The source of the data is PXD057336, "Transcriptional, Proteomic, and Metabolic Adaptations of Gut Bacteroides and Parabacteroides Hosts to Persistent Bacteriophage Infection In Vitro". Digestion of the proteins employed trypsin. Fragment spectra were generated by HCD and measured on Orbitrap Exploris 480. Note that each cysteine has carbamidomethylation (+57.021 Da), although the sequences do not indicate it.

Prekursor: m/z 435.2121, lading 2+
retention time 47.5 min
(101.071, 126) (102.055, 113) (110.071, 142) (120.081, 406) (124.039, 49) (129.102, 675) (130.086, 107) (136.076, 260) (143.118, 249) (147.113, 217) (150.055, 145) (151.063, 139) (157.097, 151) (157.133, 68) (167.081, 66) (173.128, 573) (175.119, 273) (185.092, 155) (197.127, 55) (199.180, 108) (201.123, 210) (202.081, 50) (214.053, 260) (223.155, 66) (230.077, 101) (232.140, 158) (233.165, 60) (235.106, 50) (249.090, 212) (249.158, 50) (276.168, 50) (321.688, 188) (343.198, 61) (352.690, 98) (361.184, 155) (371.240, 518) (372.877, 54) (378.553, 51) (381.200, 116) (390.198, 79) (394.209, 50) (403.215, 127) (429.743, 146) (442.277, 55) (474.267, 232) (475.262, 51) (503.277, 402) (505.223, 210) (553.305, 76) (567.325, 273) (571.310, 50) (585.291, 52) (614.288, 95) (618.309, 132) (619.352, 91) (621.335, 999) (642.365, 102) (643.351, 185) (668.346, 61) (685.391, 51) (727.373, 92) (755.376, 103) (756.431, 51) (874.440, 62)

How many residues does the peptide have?
The peptide is 7 residues long.

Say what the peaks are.
  175.119 y1 +R
  232.140 y2 +G
  361.184 y3 +E
  474.267 y4 +L
  621.335 y5 +F
  249.090 b2 +TM(ox)
  185.092 b2-CH4SO
  403.215 precursor-CH4SO++
  102.055 E immonium
  120.081 F immonium

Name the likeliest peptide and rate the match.
TM(ox)FLEGR 0.99